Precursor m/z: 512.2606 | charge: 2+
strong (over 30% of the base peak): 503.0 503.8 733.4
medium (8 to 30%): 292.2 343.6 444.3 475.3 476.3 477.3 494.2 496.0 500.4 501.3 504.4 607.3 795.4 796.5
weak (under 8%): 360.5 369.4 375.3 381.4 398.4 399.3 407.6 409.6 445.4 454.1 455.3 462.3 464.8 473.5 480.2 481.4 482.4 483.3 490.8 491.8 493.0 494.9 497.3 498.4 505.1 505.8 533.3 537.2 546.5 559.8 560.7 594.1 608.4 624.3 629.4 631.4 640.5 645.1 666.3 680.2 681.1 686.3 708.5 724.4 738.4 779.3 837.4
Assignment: LDSTMTSLR
Confidence: very strong
Modified residues: none
Chemical formula: C41H74N12O16S
Mass error: +0.0 ppm
Intensity explained: 30%
Bond coverage: 4 of 8
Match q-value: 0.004
From protein: Major facilitator superfamily (MFS) profile domain-containing protein (KP509_06G082500, A0A8T2UMV9)
Residues: 310-318
Precursor neutral mass: 1022.507 Da
Stretches of unproven order: L1-D2, S3-T4, S7-R9
Annotated peaks: y3+ (375.3), y4+ (476.3), y5+ (607.3), y7+ (795.4), parent-H2O++ (503.0), y5+ isotope (608.4), y7+ isotope (796.5)

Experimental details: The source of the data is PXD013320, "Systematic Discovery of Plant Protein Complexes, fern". Organism(s): Ceratopteris richardii. Sample details: run type: fraction series; material: frond extract; extract: native extract, size exclusion chromatography. The peptides result from digestion with trypsin. Source instrument: Orbitrap Fusion. Expect fragment mass errors of up to 0.5 m/z.